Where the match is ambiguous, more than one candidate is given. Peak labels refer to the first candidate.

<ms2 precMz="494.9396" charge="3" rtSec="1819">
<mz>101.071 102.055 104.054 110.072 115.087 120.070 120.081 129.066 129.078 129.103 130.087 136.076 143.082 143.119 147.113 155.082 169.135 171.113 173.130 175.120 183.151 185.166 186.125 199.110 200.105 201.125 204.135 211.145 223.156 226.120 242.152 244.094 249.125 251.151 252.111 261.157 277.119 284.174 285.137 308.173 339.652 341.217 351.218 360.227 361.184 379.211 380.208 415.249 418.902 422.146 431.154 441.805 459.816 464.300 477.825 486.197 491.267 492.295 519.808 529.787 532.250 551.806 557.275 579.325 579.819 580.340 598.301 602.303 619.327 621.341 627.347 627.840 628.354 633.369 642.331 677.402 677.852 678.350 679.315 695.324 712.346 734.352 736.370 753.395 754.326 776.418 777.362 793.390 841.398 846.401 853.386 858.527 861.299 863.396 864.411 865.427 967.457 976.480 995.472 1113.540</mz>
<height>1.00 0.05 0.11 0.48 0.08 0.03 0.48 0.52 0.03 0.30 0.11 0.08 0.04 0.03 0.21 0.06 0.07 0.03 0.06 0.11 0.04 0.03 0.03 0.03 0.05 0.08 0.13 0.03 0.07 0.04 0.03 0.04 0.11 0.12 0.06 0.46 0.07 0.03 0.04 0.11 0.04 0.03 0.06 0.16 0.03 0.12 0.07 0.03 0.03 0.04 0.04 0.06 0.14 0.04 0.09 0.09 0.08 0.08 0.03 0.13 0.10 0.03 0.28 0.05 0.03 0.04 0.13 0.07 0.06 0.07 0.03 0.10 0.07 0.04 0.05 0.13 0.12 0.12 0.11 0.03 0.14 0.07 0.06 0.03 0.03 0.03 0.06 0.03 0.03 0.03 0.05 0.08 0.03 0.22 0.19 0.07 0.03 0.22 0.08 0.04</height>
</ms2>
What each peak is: 147.113 is y1 +K, 1113.540 is y10, 557.275 is y10^2+, 677.852 is y12^2+ +KI, 129.103 is b2^2+ +KK, 776.418 is b6, 619.327 is b11^2+, 130.087 is y1-NH3, 380.208 is b6-NH3^2+, 101.071 is immonium Q, 120.081 is immonium F, 136.076 is immonium Y, 678.350 is y12^2+ isotope
Possible identities:
1. KKIYDQFGADAVK - uncertain, 50%
2. LDPVIGRDEEIAR - outside chance, 5%
3. something else - uncertain, 45%
Another sequence also explains some of the peaks.
Measured neutral mass: 1481.797 Da
Further peaks fit a co-eluting peptide: GAAGIHLEDQMVGGK/3 at m/z 494.92, with 129.066 is b2, 200.105 is b3, 204.135 is y2, 261.157 is y3, 360.227 is y4, 491.267 is y5, 734.352 is y7, 863.396 is y8, 976.480 is y9

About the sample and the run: Sample species: Saccharomyces cerevisiae. Recorded for this sample: material: mitochondria; genotype: fmp40 deletion; method: Orbitrap Exploris 480, DDA positive mode. Digest: trypsin. Fragmentation used: HCD.